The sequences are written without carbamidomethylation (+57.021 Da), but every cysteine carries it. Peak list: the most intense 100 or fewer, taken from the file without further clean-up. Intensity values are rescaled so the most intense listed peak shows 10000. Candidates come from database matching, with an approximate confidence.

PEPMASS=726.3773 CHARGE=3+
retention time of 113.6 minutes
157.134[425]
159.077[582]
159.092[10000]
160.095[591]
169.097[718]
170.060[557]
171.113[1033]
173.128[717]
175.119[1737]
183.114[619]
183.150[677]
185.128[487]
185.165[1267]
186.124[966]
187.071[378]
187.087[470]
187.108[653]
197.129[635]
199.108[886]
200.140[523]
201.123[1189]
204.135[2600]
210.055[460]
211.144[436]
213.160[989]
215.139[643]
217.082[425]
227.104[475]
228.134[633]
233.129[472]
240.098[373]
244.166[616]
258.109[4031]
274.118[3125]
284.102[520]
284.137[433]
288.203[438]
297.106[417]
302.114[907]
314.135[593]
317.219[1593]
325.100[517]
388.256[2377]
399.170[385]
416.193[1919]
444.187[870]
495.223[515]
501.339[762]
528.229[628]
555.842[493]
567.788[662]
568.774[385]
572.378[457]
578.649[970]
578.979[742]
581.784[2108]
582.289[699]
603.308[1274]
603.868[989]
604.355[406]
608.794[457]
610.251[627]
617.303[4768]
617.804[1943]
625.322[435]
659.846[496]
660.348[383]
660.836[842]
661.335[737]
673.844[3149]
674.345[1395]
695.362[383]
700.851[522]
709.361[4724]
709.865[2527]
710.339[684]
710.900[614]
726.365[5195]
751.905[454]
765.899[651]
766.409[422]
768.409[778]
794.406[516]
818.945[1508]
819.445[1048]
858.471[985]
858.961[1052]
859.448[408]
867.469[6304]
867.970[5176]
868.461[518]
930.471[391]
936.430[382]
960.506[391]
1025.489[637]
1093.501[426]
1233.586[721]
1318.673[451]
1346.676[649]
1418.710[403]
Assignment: AADWPTDVDNRINHAIAIGK [secure]
PTMs: none
Elemental formula: C95H149N29O30
Precursor error: +3.5 ppm
Intensity explained: 40%
Cleavages seen: 10 of 19
Source protein: Pyruvate kinase (pyk-1, B7WNA0)
Location: 861-880
Observed mass: 2176.110 Da
Residues the ladder does not order: A1-D3, V8-H14, G19-K20
Assignments: y2 +GK (204.14) | y3 +I (317.22) | y4 +A (388.26) | y5 +I (501.34) | y6 +A (572.38) | y13^2 (710.90) | y14^2 +D (768.41) | y15^2 +T (818.95) | y16^2 +P (867.47) | y17^2 +W (960.51) | b3 +AAD (258.11) | b4 +W (444.19) | y2-18 (186.12) | y2-17 (187.11) | y16-18^2 (858.47) | y16-17^2 (858.96) | b3-18 (240.10) | a4 (416.19) | internal PTD (314.14) | internal DWP (399.17) | internal PTDVD (528.23) | imm. W (159.09) | imm. W isotope (160.10) | y15^2 isotope (819.45) | y16^2 isotope (867.97)

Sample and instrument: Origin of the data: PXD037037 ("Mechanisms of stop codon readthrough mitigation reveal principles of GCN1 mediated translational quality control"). The study covers Caenorhabditis elegans and Homo sapiens. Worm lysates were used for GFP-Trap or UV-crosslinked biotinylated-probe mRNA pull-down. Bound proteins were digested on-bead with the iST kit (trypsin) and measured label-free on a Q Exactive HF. The proteins had been digested by trypsin. Acquired on Q Exactive HF with HCD.